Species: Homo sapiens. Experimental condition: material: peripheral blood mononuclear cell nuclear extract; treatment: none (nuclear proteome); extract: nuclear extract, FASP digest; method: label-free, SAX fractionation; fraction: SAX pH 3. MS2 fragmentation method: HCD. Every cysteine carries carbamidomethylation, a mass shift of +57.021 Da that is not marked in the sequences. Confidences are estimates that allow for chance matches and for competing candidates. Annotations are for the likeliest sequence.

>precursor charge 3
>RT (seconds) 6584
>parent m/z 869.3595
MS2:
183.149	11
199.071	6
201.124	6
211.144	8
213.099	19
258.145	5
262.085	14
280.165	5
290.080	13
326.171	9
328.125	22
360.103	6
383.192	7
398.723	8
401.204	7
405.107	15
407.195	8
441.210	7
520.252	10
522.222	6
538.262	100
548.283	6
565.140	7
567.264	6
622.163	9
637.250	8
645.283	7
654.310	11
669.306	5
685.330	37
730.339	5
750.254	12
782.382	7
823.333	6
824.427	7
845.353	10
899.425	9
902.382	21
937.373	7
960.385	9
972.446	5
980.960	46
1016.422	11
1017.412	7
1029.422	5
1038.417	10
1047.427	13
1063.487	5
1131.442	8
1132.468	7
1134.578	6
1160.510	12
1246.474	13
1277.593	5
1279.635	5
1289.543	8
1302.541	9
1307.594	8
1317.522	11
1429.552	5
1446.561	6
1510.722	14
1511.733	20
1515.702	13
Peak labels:
183.149  internal PL-CO
201.124  internal LS
211.144  internal PL
213.099  y_2
262.085  a_2
290.080  b_2
326.171  internal PLD
328.125  y_3
383.192  internal PLDG
401.204  internal SIEA
405.107  b_3
441.210  y_4
520.252  y_5-H2O
538.262  y_5
565.140  b_4
622.163  b_5
645.283  b_11++
685.330  y_6
750.254  b_6
845.353  y_7
902.382  y_8
960.385  b_8
1016.422  y_9
1029.422  b_9-H2O
1047.427  b_9
1131.442  y_10
1160.510  b_10
1246.474  y_11
1289.543  b_11
1317.522  y_12
1429.552  y_13-NH3
1446.561  y_13
Proposed peptides: {"CEDCGKPLSIEADDNGCFPLDGH": "99%"}
Modifications: only the fixed ones | Elemental formula: C106H160N30O41S3 | Intensity explained: 62% | Bond coverage: 19 of 22 | Protein's organism: Homo sapiens | Measured neutral mass: 2605.057 Da | Stretches of unproven order: C1-E2, P7-L8, G22-H23